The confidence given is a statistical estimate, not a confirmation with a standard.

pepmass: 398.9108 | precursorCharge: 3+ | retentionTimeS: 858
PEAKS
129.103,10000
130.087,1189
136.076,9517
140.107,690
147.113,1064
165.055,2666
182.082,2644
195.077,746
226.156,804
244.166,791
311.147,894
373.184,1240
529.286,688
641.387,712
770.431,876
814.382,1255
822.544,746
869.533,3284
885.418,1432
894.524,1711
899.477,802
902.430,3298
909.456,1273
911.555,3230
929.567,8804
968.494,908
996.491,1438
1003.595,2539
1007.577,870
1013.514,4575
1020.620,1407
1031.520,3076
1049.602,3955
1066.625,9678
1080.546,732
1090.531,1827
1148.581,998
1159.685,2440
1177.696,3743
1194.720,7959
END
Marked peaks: y1 +K = 147.113, y6 = 822.544, b3 +RTD = 373.184, b4 +R = 529.286, b7 +LLR = 911.555, y1-H2O = 129.103, y1-NH3 = 130.087, b7-NH3 = 894.524, prec = 1194.720
Rank 1: RTDRLLRHK - fairly confident
PTMs: none
Formula: C50H91N21O13
Theoretical neutral mass: 1193.7105 Da
Error: +0.0 ppm
Backbone bonds with an ion: 4 of 8
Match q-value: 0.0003
Neutral mass: 1193.711 Da
Order not fixed by the main ion series: R1-D3, L5-R7

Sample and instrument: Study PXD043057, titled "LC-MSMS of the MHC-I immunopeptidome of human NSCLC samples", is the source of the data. Biological source: Homo sapiens. Recorded for this sample: material: lung tumor tissue; clinical group: non-small cell lung carcinoma; extract: MHC class I immunoprecipitation (W6/32), eluted peptides. Undigested sample; no protease applied. Acquisition was done on orbitrap.